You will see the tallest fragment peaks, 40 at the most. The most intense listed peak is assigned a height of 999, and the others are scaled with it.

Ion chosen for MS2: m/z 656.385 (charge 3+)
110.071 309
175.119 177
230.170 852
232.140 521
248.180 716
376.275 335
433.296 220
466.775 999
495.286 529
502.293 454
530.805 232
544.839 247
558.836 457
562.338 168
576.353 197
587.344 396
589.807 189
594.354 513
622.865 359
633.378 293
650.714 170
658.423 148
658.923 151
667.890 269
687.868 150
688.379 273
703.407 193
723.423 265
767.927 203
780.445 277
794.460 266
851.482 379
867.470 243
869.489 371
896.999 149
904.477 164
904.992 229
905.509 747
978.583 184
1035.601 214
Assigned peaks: 376.275 -> y_1, 562.338 -> y_2, 633.378 -> y_3, 780.445 -> y_4, 851.482 -> y_5, 1035.601 -> y_7, 466.775 -> b_4++, 502.293 -> b_5++, 558.836 -> b_6++, 594.354 -> b_7++, 667.890 -> b_8++, 703.407 -> b_9++, 650.714 -> precursor-NH3+++, 230.170 -> intact tag
Interpretation: (+229.16)-TK(+229.16)EDAIAFAE(+57.02)K(+229.16)
Est. probability: 0.90
Formula: C80[13C]12H150N17[15N]3O26
Backbone bonds with an ion: 7 of 10
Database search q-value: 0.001
Species: Chaetomium thermophilum
Measured neutral mass: 1966.133 Da

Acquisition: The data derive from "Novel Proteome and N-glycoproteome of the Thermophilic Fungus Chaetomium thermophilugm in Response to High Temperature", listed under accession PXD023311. Origin (species): Thermochaetoides thermophila. Conditions of this sample: strain: CGMCC 3.17990; material: mycelium; medium: CCM medium; time: 3 days growth; temperature: 30, 50 and 55 °C mixed in one TMT set; fraction: 17. The peptides result from digestion with trypsin. Instrument and fragmentation method: Q Exactive Plus, HCD.